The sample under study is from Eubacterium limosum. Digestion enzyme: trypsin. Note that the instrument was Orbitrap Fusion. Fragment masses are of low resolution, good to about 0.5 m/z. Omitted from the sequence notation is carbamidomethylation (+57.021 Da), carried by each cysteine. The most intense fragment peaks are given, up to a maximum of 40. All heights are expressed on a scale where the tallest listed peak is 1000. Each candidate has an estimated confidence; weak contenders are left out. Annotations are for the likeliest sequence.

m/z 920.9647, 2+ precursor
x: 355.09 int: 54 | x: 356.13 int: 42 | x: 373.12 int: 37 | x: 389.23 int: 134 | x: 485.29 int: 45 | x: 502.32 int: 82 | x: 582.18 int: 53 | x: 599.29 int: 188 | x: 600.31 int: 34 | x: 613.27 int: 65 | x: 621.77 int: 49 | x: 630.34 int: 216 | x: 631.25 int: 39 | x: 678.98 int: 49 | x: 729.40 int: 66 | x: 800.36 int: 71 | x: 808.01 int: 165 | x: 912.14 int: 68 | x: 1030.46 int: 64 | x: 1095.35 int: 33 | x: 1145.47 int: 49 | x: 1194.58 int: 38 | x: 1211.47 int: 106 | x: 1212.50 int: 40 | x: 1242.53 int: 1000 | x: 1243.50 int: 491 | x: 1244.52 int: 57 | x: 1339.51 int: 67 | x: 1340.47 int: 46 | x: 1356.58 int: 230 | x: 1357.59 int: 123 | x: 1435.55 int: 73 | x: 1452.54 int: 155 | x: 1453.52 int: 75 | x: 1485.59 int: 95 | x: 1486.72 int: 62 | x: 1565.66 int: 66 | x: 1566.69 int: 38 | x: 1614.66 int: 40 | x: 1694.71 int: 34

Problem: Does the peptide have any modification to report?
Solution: No, nothing to report.

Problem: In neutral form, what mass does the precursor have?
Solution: Using (m/z − 1.00728) × 2, the mass is 1839.915 Da.

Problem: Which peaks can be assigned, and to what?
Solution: 356.13 = b3+, 389.23 = y3+, 502.32 = y4+, 582.18 = b5-NH3+, 599.29 = b5+, 600.31 = b5+ isotope, 613.27 = y5-NH3+, 621.77 = y11++, 630.34 = y5+, 631.25 = y5+ isotope, 678.98 = y12++, 729.40 = y6+, 800.36 = y7+, 808.01 = y14++, 1030.46 = y9+, 1095.35 = b10-NH3+, 1145.47 = y10+, 1194.58 = b11-NH3+, 1211.47 = b11+, 1212.50 = b11+ isotope, 1242.53 = y11+, 1243.50 = y11+ isotope, 1356.58 = y12+, 1357.59 = y12+ isotope, 1435.55 = b13-NH3+, 1452.54 = b13+, 1453.52 = b13+ isotope, 1485.59 = y13+, 1486.72 = y13+ isotope, 1565.66 = b14+, 1566.69 = b14+ isotope, 1614.66 = y14+, 1694.71 = b15+

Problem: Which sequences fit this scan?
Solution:
1. LIEENPDDDAVQILEK (almost certain, 99%)

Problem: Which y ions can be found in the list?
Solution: y3, y4, y5, y6, y7, y9, y10, y11, y12, y13 and y14.

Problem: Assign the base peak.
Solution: The ion at m/z 1242.53 is y11+, corresponding to the last 11 residues (PDDDAVQILEK), charge 1+.

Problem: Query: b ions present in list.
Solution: b3, b5, b11, b13, b14 and b15.

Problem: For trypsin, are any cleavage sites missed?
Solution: No missed cleavages.